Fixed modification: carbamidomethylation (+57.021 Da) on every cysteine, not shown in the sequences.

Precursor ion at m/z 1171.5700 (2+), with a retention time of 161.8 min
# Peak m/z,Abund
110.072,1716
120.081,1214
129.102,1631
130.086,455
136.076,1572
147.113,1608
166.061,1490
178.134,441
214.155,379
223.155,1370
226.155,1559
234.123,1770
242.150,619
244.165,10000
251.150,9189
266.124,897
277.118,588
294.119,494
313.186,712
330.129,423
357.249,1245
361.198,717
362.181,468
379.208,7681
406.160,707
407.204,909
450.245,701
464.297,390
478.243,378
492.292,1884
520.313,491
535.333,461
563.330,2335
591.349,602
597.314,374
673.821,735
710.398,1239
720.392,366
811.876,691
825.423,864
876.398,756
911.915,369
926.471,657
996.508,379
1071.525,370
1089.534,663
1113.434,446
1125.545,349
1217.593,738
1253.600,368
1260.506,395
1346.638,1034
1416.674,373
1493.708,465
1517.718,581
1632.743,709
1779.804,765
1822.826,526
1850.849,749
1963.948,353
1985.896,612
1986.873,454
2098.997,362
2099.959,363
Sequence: LHQLAFDTYQEFEEAYIPK
Confidence in the match: high, 99%
Chemical formula: C110H156N24O33
Mass error: -0.5 ppm
Explained intensity: 89%
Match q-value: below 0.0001
Source protein: Somatotropin (GH1, P01241)
Position in protein: 46-64
Protein's organism: Homo sapiens
Order not fixed by the main ion series: L1-H2
Fragment ions: y1 at 147.11, y2 at 244.17, y3 at 357.25, y4 at 520.31, y5 at 591.35, y6 at 720.39, y8 at 996.51, y9 at 1125.55, y10 at 1253.60, y11 at 1416.67, y12 at 1517.72, y13 at 1632.74, y14 at 1779.80, y15 at 1850.85, y16 at 1963.95, b2 at 251.15, b3 at 379.21, b4 at 492.29, b5 at 563.33, b6 at 710.40, b7 at 825.42, b8 at 926.47, b9 at 1089.53, b10 at 1217.59, b11 at 1346.64, b11^2 at 673.82, b12 at 1493.71, b13^2 at 811.88, b14^2 at 876.40, b15 at 1822.83, b15^2 at 911.92, b16 at 1985.90, y1-H2O at 129.10, y1-NH3 at 130.09, y2-H2O at 226.16, b3-H2O at 361.20, b3-NH3 at 362.18, b9-H2O at 1071.53, a2 at 223.16, a4 at 464.30, a5 at 535.33, internal-QL-CO at 214.16, internal-QL at 242.15, internal-HQ at 266.12, internal-EF at 277.12, internal-QLA at 313.19, internal-EEA at 330.13, internal-EFE at 406.16, internal-HQLA at 450.25, immonium H at 110.07, immonium F at 120.08, immonium Y at 136.08

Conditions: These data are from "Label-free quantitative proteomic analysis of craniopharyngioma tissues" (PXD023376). This sample is of Homo sapiens origin. Label-free proteomic comparison of the two craniopharyngioma subtypes, adamantinomatous (ACP) and papillary (PCP), using frozen tumor tissue. Six ACP and six PCP tumors were each analysed by single-run LC-MS/MS to find subtype-associated protein changes. Experimental condition: material: tumor tissue; clinical group: adamantinomatous craniopharyngioma. Proteins were digested with trypsin. Instrument and fragmentation method: Q Exactive Plus, HCD.